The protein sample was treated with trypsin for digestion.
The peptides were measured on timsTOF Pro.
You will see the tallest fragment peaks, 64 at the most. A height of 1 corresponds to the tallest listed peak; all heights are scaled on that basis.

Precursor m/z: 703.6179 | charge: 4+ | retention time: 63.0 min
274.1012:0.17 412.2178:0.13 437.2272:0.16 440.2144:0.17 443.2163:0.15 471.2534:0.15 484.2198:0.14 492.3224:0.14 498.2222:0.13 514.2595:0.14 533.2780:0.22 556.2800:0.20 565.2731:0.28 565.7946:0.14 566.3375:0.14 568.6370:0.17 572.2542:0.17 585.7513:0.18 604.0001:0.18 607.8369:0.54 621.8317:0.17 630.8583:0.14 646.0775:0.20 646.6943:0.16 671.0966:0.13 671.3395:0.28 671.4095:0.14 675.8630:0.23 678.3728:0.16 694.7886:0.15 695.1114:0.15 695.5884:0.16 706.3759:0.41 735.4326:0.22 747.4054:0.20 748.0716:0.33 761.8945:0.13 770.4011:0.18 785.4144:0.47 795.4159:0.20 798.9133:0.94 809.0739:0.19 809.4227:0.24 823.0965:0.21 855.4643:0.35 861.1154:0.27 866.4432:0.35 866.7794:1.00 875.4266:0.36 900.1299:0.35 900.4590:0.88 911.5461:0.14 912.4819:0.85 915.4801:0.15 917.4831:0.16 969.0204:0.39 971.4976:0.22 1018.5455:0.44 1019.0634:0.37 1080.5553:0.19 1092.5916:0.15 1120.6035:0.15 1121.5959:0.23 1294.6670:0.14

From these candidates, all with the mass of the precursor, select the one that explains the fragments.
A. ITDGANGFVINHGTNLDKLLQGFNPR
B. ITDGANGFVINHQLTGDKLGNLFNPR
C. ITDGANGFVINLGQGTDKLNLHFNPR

Answer: C (ITDGANGFVINLGQGTDKLNLHFNPR).

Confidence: very strong
Ion assignments: {"y4": 533.28, "y12^2": 706.38, "y12^3": 471.25, "y13^2": 770.40, "y14^2": 798.91, "y15^2": 855.46, "y16^2": 912.48, "y17^2": 969.02, "y18^2": 1018.55, "y20^2": 1120.60, "y20^3": 747.41, "y21^3": 785.41, "y24^3": 866.44, "y25^3": 900.13, "b9": 875.43, "b23^3": 809.42, "y13-NH3^2": 761.89, "b5-H2O": 440.21, "b10-NH3": 971.50, "int. TDG": 274.10, "y24^3 isotope": 866.78, "y25^3 isotope": 900.46}